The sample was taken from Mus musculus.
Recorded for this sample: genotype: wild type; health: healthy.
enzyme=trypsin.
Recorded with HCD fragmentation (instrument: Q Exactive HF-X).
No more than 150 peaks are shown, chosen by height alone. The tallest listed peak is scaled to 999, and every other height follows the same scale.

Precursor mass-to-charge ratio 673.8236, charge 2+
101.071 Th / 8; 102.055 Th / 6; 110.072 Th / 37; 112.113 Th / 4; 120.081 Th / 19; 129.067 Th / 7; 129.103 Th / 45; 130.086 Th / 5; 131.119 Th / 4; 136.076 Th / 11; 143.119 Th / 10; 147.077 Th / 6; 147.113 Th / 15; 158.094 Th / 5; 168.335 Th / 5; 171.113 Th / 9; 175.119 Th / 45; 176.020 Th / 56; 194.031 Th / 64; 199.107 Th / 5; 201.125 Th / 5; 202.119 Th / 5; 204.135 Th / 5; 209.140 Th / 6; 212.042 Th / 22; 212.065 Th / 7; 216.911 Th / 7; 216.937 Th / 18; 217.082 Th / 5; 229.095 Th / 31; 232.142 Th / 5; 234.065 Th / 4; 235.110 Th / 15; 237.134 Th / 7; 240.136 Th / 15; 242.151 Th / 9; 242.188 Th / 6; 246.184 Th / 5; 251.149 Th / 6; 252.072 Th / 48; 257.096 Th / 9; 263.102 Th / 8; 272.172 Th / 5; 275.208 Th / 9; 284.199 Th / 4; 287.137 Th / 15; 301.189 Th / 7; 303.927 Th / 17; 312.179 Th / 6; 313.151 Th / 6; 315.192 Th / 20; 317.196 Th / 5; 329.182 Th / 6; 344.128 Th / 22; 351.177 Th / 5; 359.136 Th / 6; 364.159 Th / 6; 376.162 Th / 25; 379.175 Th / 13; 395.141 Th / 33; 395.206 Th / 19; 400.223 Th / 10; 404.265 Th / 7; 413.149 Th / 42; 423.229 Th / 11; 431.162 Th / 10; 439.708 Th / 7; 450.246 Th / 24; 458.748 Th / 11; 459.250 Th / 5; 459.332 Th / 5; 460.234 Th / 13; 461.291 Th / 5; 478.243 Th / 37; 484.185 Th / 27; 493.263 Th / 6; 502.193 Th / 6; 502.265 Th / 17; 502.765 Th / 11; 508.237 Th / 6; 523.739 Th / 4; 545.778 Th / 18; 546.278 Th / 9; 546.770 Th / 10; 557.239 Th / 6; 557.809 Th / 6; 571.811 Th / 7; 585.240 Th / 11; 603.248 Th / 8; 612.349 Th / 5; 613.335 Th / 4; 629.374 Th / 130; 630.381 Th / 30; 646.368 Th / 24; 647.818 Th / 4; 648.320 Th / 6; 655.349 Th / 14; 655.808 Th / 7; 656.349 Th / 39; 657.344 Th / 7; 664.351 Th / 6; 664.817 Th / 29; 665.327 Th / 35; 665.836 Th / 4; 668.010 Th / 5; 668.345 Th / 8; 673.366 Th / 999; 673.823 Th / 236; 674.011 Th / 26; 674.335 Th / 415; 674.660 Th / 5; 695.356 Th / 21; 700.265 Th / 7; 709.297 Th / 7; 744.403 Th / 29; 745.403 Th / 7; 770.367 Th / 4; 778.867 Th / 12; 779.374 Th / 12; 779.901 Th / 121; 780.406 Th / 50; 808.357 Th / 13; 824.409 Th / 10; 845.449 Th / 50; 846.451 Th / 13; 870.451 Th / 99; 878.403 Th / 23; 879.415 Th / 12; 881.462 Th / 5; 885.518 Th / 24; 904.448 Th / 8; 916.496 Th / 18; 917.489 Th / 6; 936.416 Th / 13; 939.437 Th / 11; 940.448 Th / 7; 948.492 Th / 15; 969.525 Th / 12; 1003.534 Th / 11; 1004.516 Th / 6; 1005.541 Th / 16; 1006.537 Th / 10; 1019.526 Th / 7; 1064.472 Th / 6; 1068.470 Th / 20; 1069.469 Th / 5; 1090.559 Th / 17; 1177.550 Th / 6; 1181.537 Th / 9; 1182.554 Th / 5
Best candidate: C[Pyro-carbamidomethyl]LSSATDPQTKR (likely)
Fragment annotation: 101.071 imm(Q), 158.094 y_1-NH3, 175.119 y_1, 257.096 b_2, 344.128 b_3, 404.265 y_3, 413.149 b_4-H2O, 423.229 y_7++, 431.162 b_4, 458.748 y_8++, 459.250 y_8++ 13C, 484.185 b_5-H2O, 493.263 y_9-H2O++, 502.193 b_5, 502.265 y_9++, 502.765 y_9++ 13C, 545.778 y_10++, 546.278 y_10++ 13C, 585.240 b_6-H2O, 603.248 b_6, 612.349 y_5-NH3, 629.374 y_5, 630.381 y_5 13C, 664.817 precursor-H2O++, 673.823 precursor++, 700.265 b_7-H2O, 744.403 y_6, 745.403 y_6 13C, 845.449 y_7, 846.451 y_7 13C, 916.496 y_8, 1003.534 y_9, 1090.559 y_10